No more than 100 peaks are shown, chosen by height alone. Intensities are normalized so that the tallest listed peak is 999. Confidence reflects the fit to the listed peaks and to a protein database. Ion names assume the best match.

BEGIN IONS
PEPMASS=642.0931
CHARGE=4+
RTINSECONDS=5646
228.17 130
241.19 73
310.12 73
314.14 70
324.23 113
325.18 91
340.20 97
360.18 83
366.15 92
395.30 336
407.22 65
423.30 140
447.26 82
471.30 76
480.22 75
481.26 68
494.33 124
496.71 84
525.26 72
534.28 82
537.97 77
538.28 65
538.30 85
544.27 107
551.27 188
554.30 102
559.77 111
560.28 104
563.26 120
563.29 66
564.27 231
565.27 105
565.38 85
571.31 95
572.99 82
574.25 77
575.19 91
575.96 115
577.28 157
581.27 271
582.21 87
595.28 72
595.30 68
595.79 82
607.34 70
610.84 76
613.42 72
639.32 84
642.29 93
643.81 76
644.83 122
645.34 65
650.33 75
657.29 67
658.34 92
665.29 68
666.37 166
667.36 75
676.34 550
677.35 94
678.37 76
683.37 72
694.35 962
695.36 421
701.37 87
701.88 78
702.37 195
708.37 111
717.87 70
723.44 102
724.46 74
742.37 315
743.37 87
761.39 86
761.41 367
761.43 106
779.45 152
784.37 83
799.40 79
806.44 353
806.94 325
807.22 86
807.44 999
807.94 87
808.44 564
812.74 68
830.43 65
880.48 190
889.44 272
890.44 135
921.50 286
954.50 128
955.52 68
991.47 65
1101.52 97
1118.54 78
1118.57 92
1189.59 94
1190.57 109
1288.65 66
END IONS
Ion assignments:
- y6+, 742.37
- y7+ +F, 889.44
- y9+ +QT, 1118.54
- y9++, 559.77
- y10+ +A, 1189.59
- y10++, 595.30
- y11+ +V, 1288.65
- y11++, 644.83
- y12++ +L, 701.37
- y14++ +PL, 806.44
- y14+++, 537.97
- b5+, 480.22
- b6+ +T, 581.27
- b7+ +L, 694.35
- b8+ +I, 807.44
- b9+ +F, 954.50
- y4-H2O+, 525.26
- y9-NH3+, 1101.52
- y9-NH3++, 551.27
- b6-H2O+, 563.26
- b7-H2O+, 676.34
- b15-H2O++, 779.45
- int. HGD, 310.12
- int. PLL, 324.23
- int. PLLV, 423.30
- int. LIFP, 471.30
- int. PLLVA, 494.33
- y14+++ iso1, 538.30
- y11++ iso1, 645.34
- b7-H2O+ iso1, 677.35
- b7+ iso1, 695.36
- y12++ iso1, 701.88
- y6+ iso1, 743.37
- y14++ iso1, 806.94
- b8+ iso1, 808.44
- y7+ iso1, 890.44
Top hit: VHGDATLIFPLLVAQTFAQHMQK (high)
Mods: none
Formula: C118H185N31O31S
Monoisotopic mass: 2564.3573 Da
Backbone bonds with an ion: 11 of 22
Residues whose order the peaks leave open: V1-A5, P10-L11, Q15-T16, A18-K23

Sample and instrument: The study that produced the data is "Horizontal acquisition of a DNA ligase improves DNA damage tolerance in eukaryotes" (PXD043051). Sampled organism(s): Adineta vaga. Sample conditions: material: whole animal soluble protein extract. For digestion, trypsin was used. MS/MS acquired on timsTOF Pro.